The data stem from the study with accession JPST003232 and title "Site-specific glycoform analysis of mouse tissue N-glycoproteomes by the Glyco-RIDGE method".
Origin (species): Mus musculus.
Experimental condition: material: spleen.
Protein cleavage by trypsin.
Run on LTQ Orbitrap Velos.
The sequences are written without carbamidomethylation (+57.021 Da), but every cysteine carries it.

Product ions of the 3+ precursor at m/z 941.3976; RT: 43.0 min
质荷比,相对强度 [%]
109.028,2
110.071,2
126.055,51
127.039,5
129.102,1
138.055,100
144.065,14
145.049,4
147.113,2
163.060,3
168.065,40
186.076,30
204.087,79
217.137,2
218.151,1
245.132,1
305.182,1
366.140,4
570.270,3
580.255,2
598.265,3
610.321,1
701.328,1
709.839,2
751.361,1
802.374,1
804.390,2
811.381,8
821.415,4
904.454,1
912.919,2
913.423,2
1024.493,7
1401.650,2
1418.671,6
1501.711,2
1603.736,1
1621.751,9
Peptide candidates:
1) IMESHPNGTFSAK carrying about 1404 Da of N-glycan of unsettled composition [0.90]
Observed mass: 2821.171 Da
Peak identities: 147.11 = y1; 218.15 = y2; 305.18 = y3; 610.32 = y6; 821.42 = y8; 245.13 = b2; 598.27 = b5; 129.10 = y1-H2O; 804.39 = y8-NH3; 580.26 = b5-H2O; 217.14 = a2; 570.27 = a5; 138.06 = ox HexNAc fragment; 144.07 = ox HexNAc fragment; 168.07 = ox HexNAc-2H2O; 186.08 = ox HexNAc-H2O; 204.09 = ox HexNAc; 366.14 = ox HexHexNAc; 709.84 = Y0^2; 811.38 = Y1^2; 912.92 = Y2^2; 1418.67 = Y0; 1621.75 = Y1; 110.07 = imm(H); 913.42 = Y2^2 M+1